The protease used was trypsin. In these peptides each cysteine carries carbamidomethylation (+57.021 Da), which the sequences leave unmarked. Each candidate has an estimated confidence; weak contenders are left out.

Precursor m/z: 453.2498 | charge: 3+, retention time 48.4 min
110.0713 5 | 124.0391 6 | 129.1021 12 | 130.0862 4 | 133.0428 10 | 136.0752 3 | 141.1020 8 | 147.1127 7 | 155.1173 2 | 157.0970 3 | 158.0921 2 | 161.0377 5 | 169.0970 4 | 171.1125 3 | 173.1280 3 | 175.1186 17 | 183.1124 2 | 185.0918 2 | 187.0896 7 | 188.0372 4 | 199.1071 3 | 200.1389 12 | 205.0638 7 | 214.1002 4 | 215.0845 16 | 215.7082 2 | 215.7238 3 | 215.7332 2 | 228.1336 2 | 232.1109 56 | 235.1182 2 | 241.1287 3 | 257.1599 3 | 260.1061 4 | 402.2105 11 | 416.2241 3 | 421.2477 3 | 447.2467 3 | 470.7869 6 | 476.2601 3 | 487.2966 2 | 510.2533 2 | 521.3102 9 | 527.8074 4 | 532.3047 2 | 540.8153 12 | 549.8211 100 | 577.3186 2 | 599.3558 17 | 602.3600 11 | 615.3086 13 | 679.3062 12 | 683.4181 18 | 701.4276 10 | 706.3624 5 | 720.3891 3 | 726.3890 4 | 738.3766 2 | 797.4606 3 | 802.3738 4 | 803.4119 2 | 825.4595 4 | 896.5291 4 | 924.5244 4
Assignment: CVGTTRPVNVVR
Chance of being right: 0.99
Mods: only the fixed ones | Molecular formula: C56H100N20O17S | Matched intensity: 55% | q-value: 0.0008 | Measured neutral mass: 1356.728 Da | Residues whose order the peaks leave open: T5-R6, P7-V8, N9-V11
Marked peaks:
110.0713 5 = none | 124.0391 6 = none | 129.1021 12 = int. VG-28 | 130.0862 4 = none | 133.0428 10 = a1 | 136.0752 3 = none | 141.1020 8 = none | 147.1127 7 = none | 155.1173 2 = none | 157.0970 3 = int. VG | 158.0921 2 = y1-17 | 161.0377 5 = none | 169.0970 4 = none | 171.1125 3 = none | 173.1280 3 = none | 175.1186 17 = y1 | 183.1124 2 = none | 185.0918 2 = none | 187.0896 7 = none | 188.0372 4 = none | 199.1071 3 = none | 200.1389 12 = none | 205.0638 7 = none | 214.1002 4 = none | 215.0845 16 = none | 215.7082 2 = none | 215.7238 3 = none | 215.7332 2 = none | 228.1336 2 = none | 232.1109 56 = a2 | 235.1182 2 = none | 241.1287 3 = none | 257.1599 3 = y2-17 | 260.1061 4 = b2 | 402.2105 11 = none | 416.2241 3 = int. GTTR | 421.2477 3 = none | 447.2467 3 = precursor-18(3+) | 470.7869 6 = y8(2+) | 476.2601 3 = none | 487.2966 2 = y4 | 510.2533 2 = none | 521.3102 9 = y9(2+) | 527.8074 4 = none | 532.3047 2 = none | 540.8153 12 = y10-18(2+) | 549.8211 100 = y10(2+) | 577.3186 2 = none | 599.3558 17 = y11(2+) | 602.3600 11 = none | 615.3086 13 = none | 679.3062 12 = none | 683.4181 18 = y6 | 701.4276 10 = none | 706.3624 5 = none | 720.3891 3 = none | 726.3890 4 = none | 738.3766 2 = none | 797.4606 3 = none | 802.3738 4 = none | 803.4119 2 = none | 825.4595 4 = none | 896.5291 4 = none | 924.5244 4 = none